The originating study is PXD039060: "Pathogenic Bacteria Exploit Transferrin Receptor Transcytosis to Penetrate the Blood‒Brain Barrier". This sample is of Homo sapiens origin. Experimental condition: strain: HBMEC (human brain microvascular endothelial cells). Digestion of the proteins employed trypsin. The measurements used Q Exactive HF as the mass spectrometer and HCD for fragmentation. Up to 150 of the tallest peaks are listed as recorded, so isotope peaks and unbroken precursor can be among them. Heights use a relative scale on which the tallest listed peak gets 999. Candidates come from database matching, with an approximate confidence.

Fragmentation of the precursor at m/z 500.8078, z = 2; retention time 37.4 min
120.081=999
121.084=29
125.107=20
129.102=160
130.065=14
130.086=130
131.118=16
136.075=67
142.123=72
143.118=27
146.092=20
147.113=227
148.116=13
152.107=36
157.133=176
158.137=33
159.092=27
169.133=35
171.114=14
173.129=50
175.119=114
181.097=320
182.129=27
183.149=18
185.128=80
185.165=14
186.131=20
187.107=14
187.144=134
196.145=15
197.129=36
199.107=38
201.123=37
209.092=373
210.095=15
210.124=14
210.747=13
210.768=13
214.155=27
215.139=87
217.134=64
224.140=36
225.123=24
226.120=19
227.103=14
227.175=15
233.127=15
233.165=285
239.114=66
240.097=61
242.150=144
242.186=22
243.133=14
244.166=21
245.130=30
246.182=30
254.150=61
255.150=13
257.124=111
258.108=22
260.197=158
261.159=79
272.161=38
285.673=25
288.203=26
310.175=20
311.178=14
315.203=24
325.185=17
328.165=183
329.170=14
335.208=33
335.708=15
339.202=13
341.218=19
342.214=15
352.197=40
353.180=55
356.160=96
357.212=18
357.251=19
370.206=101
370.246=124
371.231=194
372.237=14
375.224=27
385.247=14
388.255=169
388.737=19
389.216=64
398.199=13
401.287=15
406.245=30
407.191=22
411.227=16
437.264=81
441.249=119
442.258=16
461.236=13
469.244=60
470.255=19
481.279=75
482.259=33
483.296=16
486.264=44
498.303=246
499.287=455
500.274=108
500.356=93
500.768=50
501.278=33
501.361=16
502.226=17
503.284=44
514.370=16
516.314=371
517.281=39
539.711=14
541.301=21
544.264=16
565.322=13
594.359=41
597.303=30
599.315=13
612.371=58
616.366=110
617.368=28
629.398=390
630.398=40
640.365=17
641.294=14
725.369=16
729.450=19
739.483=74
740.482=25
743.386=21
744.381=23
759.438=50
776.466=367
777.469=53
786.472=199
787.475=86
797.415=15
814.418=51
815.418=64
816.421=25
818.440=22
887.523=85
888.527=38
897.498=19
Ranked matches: {"LTGILQEVK": "90%"}
Elemental formula: C45H81N11O14
Calculated monoisotopic mass: 999.5964 Da
Error: +4.6 ppm
Matched intensity: 16%
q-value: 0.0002
Taxon: Homo sapiens
Observed mass: 999.601 Da
Peak identities:
- 147.113: y(1) +K
- 246.182: y(2) +V
- 375.224: y(3) +E
- 503.284: y(4) +Q
- 616.366: y(5) +L
- 729.450: y(6) +I
- 786.472: y(7) +G
- 887.523: y(8) +T
- 215.139: b(2) +LT
- 272.161: b(3) +G
- 385.247: b(4) +I
- 129.102: y(1)-H2O
- 130.086: y(1)-NH3
- 357.212: y(3)-H2O
- 197.129: b(2)-H2O
- 254.150: b(3)-H2O
- 187.144: a(2)
- 244.166: a(3)
- 357.251: a(4)
- 148.116: y(1) isotope
- 617.368: y(5) isotope
- 787.475: y(7) isotope
- 888.527: y(8) isotope